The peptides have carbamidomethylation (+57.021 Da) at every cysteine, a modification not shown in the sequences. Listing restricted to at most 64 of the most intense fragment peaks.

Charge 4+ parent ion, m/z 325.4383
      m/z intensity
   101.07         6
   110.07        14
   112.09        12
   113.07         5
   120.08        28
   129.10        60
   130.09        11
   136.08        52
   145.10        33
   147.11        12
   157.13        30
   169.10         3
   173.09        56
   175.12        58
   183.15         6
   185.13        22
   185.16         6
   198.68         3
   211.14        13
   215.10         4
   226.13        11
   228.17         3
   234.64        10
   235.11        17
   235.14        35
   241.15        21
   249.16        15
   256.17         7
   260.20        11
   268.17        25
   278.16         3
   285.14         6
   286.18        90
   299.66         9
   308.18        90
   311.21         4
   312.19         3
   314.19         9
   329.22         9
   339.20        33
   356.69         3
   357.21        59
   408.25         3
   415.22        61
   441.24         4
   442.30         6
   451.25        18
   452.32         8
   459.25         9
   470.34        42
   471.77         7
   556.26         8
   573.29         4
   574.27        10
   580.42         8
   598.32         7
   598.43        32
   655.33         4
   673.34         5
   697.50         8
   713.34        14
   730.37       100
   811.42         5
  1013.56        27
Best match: TAIALVDFHRR [99%]
Modifications: none | Chemical formula: C58H95N19O15 | Explained intensity: 66% | Backbone bonds with an ion: 8 of 10 | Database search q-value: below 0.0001 | Protein's organism: Sordaria macrospora | Order not shown by the fragments: T1-A2, H9-R10
Assigned peaks: [(110.07, "immonium H"), (112.09, "immonium R-NH3"), (120.08, "immonium F"), (145.10, "a2"), (157.13, "int. AI-CO"), (173.09, "b2"), (175.12, "y1"), (185.13, "int. AI"), (215.10, "int. VD"), (234.64, "y3(2+)"), (256.17, "int. AIA"), (268.17, "b3-H2O"), (285.14, "int. FH"), (286.18, "b3"), (299.66, "y4-NH3(2+)"), (308.18, "y4(2+)"), (314.19, "y2-NH3"), (329.22, "a4"), (339.20, "b4-H2O"), (356.69, "y5-H2O(2+)"), (357.21, "b4"), (415.22, "y6(2+)"), (441.24, "int. FHR"), (451.25, "y3-NH3"), (471.77, "y7(2+)"), (556.26, "int. DFHR"), (598.32, "y4-NH3"), (713.34, "y5-NH3"), (730.37, "y5"), (1013.56, "y8")]

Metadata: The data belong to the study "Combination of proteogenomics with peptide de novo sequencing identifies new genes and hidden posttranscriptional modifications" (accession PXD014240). The sample was prepared from Sordaria macrospora. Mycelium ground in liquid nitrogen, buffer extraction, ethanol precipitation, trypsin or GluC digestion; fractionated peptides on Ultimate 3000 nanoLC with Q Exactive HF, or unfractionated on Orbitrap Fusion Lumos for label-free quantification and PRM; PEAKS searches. Conditions of this sample: strain: R19027 (wild type); genotype: wild type; genome: PRJNA391581; material: mycelium; time: 7 days; medium: BMM liquid medium; method: trypsin digestion, pH 8. Protease: trypsin.